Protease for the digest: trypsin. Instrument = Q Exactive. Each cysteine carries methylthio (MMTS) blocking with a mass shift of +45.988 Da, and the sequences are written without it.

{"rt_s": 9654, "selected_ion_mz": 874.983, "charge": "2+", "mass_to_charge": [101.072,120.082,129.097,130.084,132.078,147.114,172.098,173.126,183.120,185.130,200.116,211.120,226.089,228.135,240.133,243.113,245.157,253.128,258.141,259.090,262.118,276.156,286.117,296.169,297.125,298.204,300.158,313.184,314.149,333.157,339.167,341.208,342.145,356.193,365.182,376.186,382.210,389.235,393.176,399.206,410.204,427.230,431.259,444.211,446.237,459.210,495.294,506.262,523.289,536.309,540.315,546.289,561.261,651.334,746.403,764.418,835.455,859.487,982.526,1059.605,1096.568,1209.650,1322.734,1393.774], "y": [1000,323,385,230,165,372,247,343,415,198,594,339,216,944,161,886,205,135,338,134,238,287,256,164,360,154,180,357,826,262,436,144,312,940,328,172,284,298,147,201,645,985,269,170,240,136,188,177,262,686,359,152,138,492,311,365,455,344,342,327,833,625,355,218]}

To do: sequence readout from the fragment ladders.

The precursor is at m/z 874.983, its charge is 2+, and its neutral mass is 1747.951 Da.

Reading the y ions from the C-terminus, with water plus a proton (19.018) as the start:
y1 147.114: +128.096 = K
y2 276.156: +129.042 = E
y3 389.235: +113.079 = L/I
y4 536.309: +147.074 = F
y5 651.334: +115.025 = D
y6 764.418: +113.084 = L/I
y7 835.455: +71.037 = A
y8 982.526: +147.071 = F
y9 1096.568: +114.042 = N
y10 1209.650: +113.082 = L/I
y11 1322.734: +113.084 = L/I
y12 1393.774: +71.040 = A
How far from the last y ion to MH+? 355.18 = a gap, left open

We read the b series from the N-terminus, starting from a proton (1.007):
b2 228.135: +227.128 = tentatively A + R, or L/I + N, or Q + V, order unknown
b3 356.193: +128.058 = Q
b4 427.230: +71.037 = A
b5 540.315: +113.085 = L/I

Partial sequence: {227.128}QALLNFALDFLEK. L = Leu or Ile.

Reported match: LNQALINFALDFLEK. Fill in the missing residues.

227.128 Da is LN, whose residues add up to 227.127.
Calculated mass 1747.951 Da; observed 1747.951 Da.

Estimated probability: 0.99
Fragment assignments:
Imm-Q: 101.072
Imm-F: 120.082
y1-NH3: 130.084
y1: 147.114
AL internal: 185.130
b2: 228.135
NF internal: 262.118
y2: 276.156
ALD internal: 300.158
NFA internal: 333.157
b3-NH3: 339.167
b3: 356.193
LDF internal: 376.186
y3: 389.235
b4-NH3: 410.204
b4: 427.230
INFA internal: 446.237
b5-NH3: 523.289
y4: 536.309
b5: 540.315
y5: 651.334
y6-H2O: 746.403
y6: 764.418
y7: 835.455
y8: 982.526
y9: 1096.568
y10: 1209.650
y11: 1322.734
y12: 1393.774